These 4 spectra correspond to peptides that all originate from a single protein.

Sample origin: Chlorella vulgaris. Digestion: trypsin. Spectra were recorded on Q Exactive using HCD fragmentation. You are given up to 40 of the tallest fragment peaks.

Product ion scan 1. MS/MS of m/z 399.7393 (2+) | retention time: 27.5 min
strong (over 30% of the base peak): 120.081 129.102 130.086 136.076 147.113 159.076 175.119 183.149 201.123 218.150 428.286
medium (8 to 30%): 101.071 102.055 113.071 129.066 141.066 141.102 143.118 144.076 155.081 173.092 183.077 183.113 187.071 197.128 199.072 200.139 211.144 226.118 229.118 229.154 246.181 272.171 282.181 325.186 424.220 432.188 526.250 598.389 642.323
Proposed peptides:
1. EAAVPIAK	0.98
Peak labels: {"y1": 147.11, "y2": 218.15, "y4": 428.29, "y6": 598.39, "y1-H2O": 129.10, "y1-NH3": 130.09, "y2-H2O": 200.14, "y2-NH3": 201.12, "b2-H2O": 183.08, "a1": 102.06, "a2": 173.09, "internal PIA": 282.18}

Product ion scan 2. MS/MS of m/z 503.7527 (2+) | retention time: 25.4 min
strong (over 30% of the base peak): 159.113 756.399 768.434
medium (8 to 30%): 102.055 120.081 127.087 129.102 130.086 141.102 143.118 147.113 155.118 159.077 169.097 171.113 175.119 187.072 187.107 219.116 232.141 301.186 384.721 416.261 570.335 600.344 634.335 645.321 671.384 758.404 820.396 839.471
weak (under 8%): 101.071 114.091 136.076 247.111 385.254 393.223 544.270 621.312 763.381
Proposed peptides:
1. SVGEAM[+15.9949]AIGR	0.99
Peak labels: {"y1": 175.12, "y2": 232.14, "y4": 416.26, "y6": 634.34, "y7": 763.38, "y8": 820.40, "b2": 187.11, "y6-CH4SO": 570.34, "y8-CH4SO": 756.40, "b2-H2O": 169.10, "a2": 159.11, "imm E": 102.06}

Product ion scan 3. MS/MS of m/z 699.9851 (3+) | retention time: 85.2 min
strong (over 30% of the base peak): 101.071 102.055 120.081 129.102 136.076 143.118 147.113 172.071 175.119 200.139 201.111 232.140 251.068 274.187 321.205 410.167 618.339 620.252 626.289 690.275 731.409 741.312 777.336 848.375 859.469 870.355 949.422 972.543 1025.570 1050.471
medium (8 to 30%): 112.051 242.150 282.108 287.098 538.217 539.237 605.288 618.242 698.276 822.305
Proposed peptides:
1. NGDIQM[+15.9949]M[+15.9949]IITTAGDESDVR	0.99
Peak labels: {"y1": 175.12, "y2": 274.19, "y5": 605.29, "y7": 777.34, "y8": 848.38, "y9": 949.42, "y10": 1050.47, "b2": 172.07, "b3": 287.10, "b7": 822.31, "imm Q": 101.07, "imm E": 102.06}

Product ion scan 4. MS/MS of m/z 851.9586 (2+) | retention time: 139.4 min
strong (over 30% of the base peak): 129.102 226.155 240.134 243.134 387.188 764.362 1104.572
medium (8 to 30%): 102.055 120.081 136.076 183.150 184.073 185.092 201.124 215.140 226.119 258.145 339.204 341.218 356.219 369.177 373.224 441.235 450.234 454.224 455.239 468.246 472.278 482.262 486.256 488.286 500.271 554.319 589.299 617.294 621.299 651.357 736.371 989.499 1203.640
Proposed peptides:
1. GSLELVPLQDYFPKP	0.99
Peak labels: {"y3": 341.22, "y4": 488.29, "y9": 1104.57, "y10": 1203.64, "b3": 258.15, "b4": 387.19, "b5": 500.27, "y2-H2O": 226.16, "b3-H2O": 240.13, "b4-H2O": 369.18, "b5-H2O": 482.26, "a5": 472.28, "internal SL": 201.12, "internal LE-CO": 215.14, "internal LE": 243.13, "internal PLQ": 339.20, "internal LEL": 356.22, "internal FPK": 373.22, "internal PLQDY": 617.29, "internal PLQDYF": 764.36, "imm E": 102.06, "imm F": 120.08, "imm Y": 136.08}

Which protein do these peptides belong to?
Carbamoyl phosphate synthase arginine-specific large chain, chloroplastic (D9Q98_008071, A0A9D4YTS2).

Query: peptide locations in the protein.
SVGEAMAIGR (452-461), EAAVPIAK (1039-1046), NGDIQMMIITTAGDESDVR (1092-1110), GSLELVPLQDYFPKP (1146-1160).

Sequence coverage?
Sequence coverage: 52/1160 residues, 4%.